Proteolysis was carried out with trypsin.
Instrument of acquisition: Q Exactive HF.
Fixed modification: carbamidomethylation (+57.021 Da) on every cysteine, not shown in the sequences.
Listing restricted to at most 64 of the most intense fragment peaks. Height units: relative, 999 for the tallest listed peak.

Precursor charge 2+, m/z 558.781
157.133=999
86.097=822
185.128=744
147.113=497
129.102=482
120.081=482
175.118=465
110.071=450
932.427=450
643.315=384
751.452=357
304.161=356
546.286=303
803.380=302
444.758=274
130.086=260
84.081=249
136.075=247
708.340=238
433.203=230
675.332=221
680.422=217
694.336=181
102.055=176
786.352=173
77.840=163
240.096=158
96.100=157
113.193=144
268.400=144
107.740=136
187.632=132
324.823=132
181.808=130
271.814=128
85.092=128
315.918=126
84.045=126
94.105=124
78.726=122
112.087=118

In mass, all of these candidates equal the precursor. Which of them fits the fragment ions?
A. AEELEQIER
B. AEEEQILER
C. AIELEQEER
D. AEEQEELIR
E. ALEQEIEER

The answer is E.

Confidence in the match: 0.99
Peak annotations:
  84.045 imm E-H2O
  86.097 imm L/I
  102.055 imm E
  112.087 imm R-NH3
  157.133 a2
  175.118 y1
  185.128 b2
  304.161 y2
  433.203 y3
  546.286 y4
  675.332 y5
  786.352 y6-NH3
  803.380 y6
  932.427 y7